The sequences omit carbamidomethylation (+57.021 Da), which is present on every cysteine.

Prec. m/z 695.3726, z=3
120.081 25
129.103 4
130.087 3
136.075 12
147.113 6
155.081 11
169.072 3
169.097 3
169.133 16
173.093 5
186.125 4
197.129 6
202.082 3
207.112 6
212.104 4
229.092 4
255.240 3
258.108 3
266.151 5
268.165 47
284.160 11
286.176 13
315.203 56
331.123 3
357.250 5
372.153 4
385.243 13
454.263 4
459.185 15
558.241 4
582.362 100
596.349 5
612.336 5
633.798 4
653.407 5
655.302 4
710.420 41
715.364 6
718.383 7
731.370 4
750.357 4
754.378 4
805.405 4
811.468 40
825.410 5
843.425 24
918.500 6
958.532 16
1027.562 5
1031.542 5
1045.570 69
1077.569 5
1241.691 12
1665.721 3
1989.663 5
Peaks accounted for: y1 +K (147.11) | y3 +PA (315.20) | y6 +PGL (582.36) | y8 +GA (710.42) | y9 +T (811.47) | y10 +F (958.53) | y11 +S (1045.57) | y13 +PV (1241.69) | b2 +AT (173.09) | b3 +L (286.18) | b4 +V (385.24) | b7 +SNE (715.36) | b8 +Q (843.43) | y1-H2O (129.10) | y1-NH3 (130.09) | y11-H2O (1027.56) | b2-H2O (155.08) | b3-H2O (268.17) | b5-H2O (454.26) | b8-H2O (825.41) | a4 (357.25) | internal AP (169.10) | internal PV-CO (169.13) | internal PV (197.13) | internal SN (202.08) | internal EQ (258.11) | internal PVS-H2O (266.15) | internal PVS (284.16) | internal SNE (331.12) | internal NEQ (372.15) | internal SNEQ (459.19) | imm(F) (120.08)
Likeliest peptide: ATLVSNEQPVSFTGAPGLPAK
Certainty: very strong
Mods: none | Calculated monoisotopic mass: 2083.0950 Da | Intensity explained: 84% | Bond coverage: 12 of 20 | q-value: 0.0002 | Taxon: Trichoplusia ni

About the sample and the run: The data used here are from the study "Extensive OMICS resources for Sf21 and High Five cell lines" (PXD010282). Organisms in this study: Spodoptera frugiperda and Trichoplusia ni. Conditions of this sample: strain: High Five; material: cells; extract: tryptic peptides, high pH reversed-phase prefractionated; method: MaxQuant Andromeda peak list, HCD FTMS. Digestion: trypsin. The peak lists were processed by MaxQuant, which moves fragments of known charge to their 1+ m/z.